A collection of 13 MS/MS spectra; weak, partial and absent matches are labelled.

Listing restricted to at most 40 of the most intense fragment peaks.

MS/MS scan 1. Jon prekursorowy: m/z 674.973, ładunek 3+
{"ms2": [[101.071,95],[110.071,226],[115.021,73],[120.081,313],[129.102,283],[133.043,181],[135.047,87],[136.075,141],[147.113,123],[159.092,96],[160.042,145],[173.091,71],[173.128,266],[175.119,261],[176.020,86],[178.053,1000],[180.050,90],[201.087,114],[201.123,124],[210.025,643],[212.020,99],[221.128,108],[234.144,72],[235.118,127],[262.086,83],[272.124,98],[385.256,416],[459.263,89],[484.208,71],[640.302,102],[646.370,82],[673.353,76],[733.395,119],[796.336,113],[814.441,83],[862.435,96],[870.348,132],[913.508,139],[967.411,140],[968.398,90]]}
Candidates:
#1 LHESEEAFIPDDSSQYR | 0.90
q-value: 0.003 | Neutral mass: 2021.897 Da
Fragment assignments:
Imm-Q: 101.071
Imm-H: 110.071
Imm-F: 120.081
Imm-Y: 136.075
y1: 175.119
y8^2: 484.208
y5: 640.302
b7: 796.336
y7: 870.348
y8: 967.411

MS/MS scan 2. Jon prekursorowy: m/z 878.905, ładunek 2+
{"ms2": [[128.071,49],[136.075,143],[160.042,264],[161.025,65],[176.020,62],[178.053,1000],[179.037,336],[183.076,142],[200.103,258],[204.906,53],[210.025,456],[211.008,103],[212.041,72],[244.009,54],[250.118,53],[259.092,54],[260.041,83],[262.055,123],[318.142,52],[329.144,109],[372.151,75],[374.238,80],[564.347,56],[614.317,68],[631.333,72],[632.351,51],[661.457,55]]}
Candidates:
#1 AQEEYDNYIQENLK | 0.90
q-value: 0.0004 | Neutral mass: 1755.795 Da
Fragment assignments:
Imm-Y: 136.075
b2-17: 183.076
b2: 200.103
b3: 329.144
int. QEN: 372.151
y3: 374.238
y5-17: 614.317
y5: 631.333

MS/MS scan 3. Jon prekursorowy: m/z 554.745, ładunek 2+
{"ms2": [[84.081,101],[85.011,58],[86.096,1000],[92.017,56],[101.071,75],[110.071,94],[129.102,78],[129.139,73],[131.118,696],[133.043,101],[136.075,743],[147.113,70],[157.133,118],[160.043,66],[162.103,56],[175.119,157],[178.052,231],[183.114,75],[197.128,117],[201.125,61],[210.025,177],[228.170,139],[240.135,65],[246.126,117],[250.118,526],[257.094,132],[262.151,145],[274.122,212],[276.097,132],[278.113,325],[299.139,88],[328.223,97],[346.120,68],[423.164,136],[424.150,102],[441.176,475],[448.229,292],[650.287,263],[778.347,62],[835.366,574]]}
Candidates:
#1 LC[Carbamidomethyl]GQSDWSR | 0.99
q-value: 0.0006 | Neutral mass: 1107.475 Da
Fragment assignments:
Imm-L/I: 86.096
Imm-Q: 101.071
Imm-C(cam): 133.043
y1: 175.119
a2: 246.126
y2: 262.151
b2: 274.122
int. C[Carbamidomethyl]GQ: 346.120
y3: 448.229
y5: 650.287
y6: 778.347
y7: 835.366

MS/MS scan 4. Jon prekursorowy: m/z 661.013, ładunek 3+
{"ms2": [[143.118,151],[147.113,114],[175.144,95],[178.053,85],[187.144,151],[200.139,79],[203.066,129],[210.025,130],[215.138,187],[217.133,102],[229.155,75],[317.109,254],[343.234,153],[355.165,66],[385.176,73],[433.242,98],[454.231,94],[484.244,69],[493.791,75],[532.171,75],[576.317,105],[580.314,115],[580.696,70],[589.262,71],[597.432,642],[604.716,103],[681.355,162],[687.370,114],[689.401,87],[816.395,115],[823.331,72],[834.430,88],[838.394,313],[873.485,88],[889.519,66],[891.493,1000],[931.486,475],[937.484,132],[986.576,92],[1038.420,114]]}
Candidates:
#1 KPEEPQEVLPFSEGAPVK | 0.90
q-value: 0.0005 | Neutral mass: 1980.017 Da
Fragment assignments:
y1: 147.113
y2-17: 229.155
y3: 343.234
int. PQEV: 454.231
b4: 484.244
int. PFSEGA: 589.262
y7: 687.370
y8: 834.430
b7: 838.394
y9: 931.486

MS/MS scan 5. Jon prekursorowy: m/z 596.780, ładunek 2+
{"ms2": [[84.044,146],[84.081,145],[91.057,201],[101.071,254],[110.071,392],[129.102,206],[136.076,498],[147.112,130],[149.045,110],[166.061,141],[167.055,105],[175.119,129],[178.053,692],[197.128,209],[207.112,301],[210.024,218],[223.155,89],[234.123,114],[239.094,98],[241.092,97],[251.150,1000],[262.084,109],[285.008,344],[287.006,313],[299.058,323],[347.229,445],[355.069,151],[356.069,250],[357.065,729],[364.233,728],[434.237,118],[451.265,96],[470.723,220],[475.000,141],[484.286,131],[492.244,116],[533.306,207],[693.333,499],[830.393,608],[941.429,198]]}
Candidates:
#1 AYQHC[Carbamidomethyl]VSTAR | 0.99
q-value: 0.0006 | Neutral mass: 1191.545 Da
Fragment assignments:
Imm-Q-17: 84.044
Imm-Q: 101.071
Imm-H: 110.071
Imm-Y: 136.076
y1: 175.119
a2: 207.112
y4: 434.237
y8-18^2: 470.723
y5: 533.306
y6: 693.333
y7: 830.393
y8-17: 941.429

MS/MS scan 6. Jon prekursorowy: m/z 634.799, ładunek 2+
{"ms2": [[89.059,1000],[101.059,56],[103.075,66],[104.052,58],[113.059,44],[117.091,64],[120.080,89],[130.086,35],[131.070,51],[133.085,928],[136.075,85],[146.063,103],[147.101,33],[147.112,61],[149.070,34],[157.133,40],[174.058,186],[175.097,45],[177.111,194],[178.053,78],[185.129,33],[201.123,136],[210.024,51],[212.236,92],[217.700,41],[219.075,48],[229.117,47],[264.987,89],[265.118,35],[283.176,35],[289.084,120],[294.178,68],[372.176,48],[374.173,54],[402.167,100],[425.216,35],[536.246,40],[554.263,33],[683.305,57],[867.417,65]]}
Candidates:
#1 [Acetyl]-MDLAIEEMFK | 0.99
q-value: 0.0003 | Neutral mass: 1267.583 Da
Fragment assignments:
Imm-M: 104.052
Imm-F: 120.080
y1-17: 130.086
a1: 146.063
y1: 147.112
b1: 174.058
b2: 289.084
y2: 294.178
int. IEE: 372.176
a3: 374.173
b3: 402.167
y3: 425.216
y4-18: 536.246
y4: 554.263
y5: 683.305
y7: 867.417

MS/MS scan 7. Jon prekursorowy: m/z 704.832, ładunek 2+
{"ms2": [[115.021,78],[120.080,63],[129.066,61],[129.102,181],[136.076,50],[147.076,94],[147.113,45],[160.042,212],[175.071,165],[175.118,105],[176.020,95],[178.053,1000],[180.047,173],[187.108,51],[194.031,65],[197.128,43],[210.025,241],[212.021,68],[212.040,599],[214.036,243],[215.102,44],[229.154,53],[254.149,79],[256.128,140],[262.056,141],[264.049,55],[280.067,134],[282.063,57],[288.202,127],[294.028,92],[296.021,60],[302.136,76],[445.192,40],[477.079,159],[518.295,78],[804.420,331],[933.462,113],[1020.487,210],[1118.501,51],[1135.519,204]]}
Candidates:
#1 SSVDSETGQTEIR | 0.99
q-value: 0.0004 | Neutral mass: 1407.649 Da
Fragment assignments:
a2: 147.076
b2: 175.071
y1: 175.118
b3-18: 256.128
y2: 288.202
int. SVD: 302.136
y4: 518.295
y7: 804.420
y8: 933.462
y9: 1020.487
y10-17: 1118.501
y10: 1135.519

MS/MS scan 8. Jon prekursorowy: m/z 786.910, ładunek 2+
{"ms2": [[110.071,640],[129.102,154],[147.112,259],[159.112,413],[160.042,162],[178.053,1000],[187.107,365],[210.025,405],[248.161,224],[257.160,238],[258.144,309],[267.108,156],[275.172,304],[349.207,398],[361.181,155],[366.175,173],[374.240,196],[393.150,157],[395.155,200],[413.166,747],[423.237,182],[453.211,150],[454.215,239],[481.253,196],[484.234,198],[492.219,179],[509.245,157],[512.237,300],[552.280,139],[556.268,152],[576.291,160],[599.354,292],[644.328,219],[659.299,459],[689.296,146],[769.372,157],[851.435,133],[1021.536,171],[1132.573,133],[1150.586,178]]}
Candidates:
#1 SVVHEVTQAFAAASR | 0.90
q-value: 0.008 | Neutral mass: 1571.805 Da
Fragment assignments:
Imm-H: 110.071
a2: 159.112
b2: 187.107
int. VHE: 366.175
b4: 423.237
b5: 552.280
b11-18^2: 576.291
y12^2: 644.328
y10: 1021.536
y11-18: 1132.573
y11: 1150.586

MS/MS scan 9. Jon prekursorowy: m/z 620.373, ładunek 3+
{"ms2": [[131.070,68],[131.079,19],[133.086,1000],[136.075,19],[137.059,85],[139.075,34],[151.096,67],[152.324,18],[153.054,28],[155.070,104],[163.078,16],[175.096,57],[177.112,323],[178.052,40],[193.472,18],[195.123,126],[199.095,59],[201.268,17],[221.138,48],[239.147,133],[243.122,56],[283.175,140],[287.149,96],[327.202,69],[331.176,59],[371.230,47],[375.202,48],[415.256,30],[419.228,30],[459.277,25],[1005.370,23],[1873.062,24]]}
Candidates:
#1 TPIPGVGAAQLLDLPLGVK | 0.60
Neutral mass: 1858.097 Da
Fragment assignments:
y7^2: 371.230

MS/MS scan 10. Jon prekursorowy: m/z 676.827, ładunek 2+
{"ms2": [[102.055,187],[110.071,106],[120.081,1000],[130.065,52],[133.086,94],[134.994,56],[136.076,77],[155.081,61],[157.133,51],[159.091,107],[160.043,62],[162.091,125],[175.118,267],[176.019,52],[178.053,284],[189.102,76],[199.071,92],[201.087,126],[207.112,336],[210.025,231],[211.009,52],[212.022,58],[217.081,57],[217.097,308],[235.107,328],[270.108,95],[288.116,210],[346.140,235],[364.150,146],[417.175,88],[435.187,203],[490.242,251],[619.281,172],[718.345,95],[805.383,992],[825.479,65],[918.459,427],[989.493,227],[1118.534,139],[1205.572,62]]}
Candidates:
#1 YAEALRDETER | 0.98
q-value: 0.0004 | Neutral mass: 1351.639 Da
Fragment assignments:
Imm-E: 102.055
Imm-Y: 136.076
y1: 175.118
int. AE: 201.087
a2: 207.112
b2-18: 217.097
b2: 235.107
b3-18: 346.140
b3: 364.150
b4-18: 417.175
b4: 435.187
y6: 805.383
y7: 918.459
y8: 989.493
y9: 1118.534

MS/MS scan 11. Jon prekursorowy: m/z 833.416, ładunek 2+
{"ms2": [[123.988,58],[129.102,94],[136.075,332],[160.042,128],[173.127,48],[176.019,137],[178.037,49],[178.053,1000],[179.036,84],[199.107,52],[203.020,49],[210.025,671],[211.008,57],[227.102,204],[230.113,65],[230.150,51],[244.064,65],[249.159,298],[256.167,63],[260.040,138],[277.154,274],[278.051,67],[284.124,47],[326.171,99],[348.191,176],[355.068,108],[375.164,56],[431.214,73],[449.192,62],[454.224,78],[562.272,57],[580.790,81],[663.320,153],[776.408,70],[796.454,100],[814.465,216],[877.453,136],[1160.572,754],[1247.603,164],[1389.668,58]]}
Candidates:
#1 YLAASPGETITINC[Carbamidomethyl]R | 0.99
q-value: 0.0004 | Neutral mass: 1664.817 Da
Fragment assignments:
Imm-Y: 136.075
int. AAS: 230.113
a2: 249.159
int. LAA: 256.167
b2: 277.154
int. PGE: 284.124
b3: 348.191
y3: 449.192
y4: 562.272
y10^2: 580.790
y5: 663.320
y6: 776.408
y7: 877.453
y10: 1160.572
y11: 1247.603
y13: 1389.668

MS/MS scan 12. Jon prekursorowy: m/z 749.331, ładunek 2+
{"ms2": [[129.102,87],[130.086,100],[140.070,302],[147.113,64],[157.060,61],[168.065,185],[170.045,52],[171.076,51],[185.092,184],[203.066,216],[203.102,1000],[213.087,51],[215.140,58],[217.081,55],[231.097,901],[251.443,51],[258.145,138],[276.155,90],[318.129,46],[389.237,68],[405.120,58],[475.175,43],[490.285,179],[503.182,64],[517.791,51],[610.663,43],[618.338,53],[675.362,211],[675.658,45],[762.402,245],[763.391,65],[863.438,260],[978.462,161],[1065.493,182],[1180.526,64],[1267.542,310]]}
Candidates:
#1 TESDSDTSGQTLEK | 0.99
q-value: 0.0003 | Neutral mass: 1496.647 Da
Fragment assignments:
y1-18: 129.102
y1-17: 130.086
y1: 147.113
int. SD: 203.066
a2: 203.102
b2-18: 213.087
int. TL: 215.140
int. ES: 217.081
b2: 231.097
y2-18: 258.145
y2: 276.155
b3: 318.129
y3: 389.237
int. SDSD: 405.120
y4: 490.285
y5: 618.338
y6: 675.362
y7: 762.402
y8: 863.438
y9: 978.462
y10: 1065.493
y11: 1180.526
y12: 1267.542

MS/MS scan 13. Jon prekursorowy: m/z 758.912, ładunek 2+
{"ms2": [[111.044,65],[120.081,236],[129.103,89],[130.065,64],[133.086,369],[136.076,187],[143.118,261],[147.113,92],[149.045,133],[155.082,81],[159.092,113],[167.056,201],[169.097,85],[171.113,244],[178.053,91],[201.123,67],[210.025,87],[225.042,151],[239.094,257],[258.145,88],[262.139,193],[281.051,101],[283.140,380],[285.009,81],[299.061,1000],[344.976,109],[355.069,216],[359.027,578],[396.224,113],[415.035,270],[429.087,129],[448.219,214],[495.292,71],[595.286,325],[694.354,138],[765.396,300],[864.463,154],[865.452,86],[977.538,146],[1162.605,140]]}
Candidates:
#1 GISPGQLVAVFWDK | 0.99
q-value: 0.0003 | Neutral mass: 1515.809 Da
Fragment assignments:
Imm-F: 120.081
y1-18: 129.103
a2: 143.118
y1: 147.113
Imm-W: 159.092
b2: 171.113
b3: 258.145
y2: 262.139
int. PGQ: 283.140
int. PGQL: 396.224
y3: 448.219
int. PGQLV: 495.292
y4: 595.286
y5: 694.354
y6: 765.396
y7: 864.463
y8: 977.538

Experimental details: The sample originates from Mus musculus. Testis lysates immunoprecipitated with calmodulin 1/2/3 antibody cross-linked to Protein A/G magnetic beads; eluents analysed by nanoLC-MS/MS on Q Exactive HF(-X), HCD; MaxQuant LFQ. Protein digestion was performed with trypsin. The spectra were recorded on Q Exactive HF. Peaks come from MaxQuant's processed lists, in which most multiply charged fragments are given as 1+.